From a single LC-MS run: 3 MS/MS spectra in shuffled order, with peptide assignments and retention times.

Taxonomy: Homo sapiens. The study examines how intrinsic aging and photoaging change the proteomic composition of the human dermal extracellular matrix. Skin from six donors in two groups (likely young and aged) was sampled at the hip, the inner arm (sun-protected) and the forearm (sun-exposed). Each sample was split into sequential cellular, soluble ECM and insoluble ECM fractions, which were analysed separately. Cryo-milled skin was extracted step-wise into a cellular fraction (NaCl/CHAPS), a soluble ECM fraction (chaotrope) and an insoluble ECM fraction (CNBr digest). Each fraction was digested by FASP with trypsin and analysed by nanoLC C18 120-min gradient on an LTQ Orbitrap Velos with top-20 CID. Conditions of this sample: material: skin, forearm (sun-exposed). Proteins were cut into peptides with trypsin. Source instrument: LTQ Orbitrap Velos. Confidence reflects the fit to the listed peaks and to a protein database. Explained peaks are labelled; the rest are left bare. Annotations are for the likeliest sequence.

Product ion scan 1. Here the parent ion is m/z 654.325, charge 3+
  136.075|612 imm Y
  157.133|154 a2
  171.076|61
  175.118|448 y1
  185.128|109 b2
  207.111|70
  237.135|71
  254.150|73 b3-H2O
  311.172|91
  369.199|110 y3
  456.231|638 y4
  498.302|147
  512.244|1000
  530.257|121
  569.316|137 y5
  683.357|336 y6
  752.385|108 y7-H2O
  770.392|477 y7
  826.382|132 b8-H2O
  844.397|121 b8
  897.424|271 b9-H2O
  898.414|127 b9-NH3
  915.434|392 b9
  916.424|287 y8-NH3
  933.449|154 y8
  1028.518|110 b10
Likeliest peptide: LASFNHSSALYSNLSGHR [99%]
Retention time: 39.7 min

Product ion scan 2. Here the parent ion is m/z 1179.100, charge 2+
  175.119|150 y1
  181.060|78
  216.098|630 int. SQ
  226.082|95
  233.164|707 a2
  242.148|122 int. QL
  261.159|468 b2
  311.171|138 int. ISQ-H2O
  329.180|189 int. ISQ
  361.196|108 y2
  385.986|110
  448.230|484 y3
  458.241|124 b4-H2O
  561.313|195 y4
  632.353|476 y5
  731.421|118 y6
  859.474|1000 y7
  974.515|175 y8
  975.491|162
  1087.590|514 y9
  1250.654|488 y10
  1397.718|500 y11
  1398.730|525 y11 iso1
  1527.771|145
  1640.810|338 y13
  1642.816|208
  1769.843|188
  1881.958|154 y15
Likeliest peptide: FISQLQNEFYLDQVALSWR [99%]
Retention time: 73.2 min

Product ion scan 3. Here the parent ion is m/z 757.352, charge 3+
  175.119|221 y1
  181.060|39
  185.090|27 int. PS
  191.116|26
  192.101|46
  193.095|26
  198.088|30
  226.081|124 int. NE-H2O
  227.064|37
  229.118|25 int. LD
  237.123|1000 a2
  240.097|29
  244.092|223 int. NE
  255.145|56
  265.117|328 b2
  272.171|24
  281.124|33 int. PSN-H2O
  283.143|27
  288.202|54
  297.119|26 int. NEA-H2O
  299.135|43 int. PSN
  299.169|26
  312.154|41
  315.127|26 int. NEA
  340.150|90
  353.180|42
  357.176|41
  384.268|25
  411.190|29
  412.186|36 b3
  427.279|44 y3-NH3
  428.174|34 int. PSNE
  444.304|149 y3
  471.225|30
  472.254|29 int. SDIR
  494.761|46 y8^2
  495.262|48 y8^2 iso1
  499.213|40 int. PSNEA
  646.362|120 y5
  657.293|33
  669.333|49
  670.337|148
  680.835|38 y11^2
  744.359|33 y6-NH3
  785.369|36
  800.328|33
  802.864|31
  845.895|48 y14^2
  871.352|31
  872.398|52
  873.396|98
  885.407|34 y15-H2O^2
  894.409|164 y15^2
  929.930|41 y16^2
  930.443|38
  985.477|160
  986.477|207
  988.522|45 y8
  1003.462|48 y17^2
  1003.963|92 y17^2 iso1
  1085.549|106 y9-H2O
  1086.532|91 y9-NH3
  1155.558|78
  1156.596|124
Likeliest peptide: TYFAPSNEAWDNLDSDIRR [99%]
Retention time: 54.8 min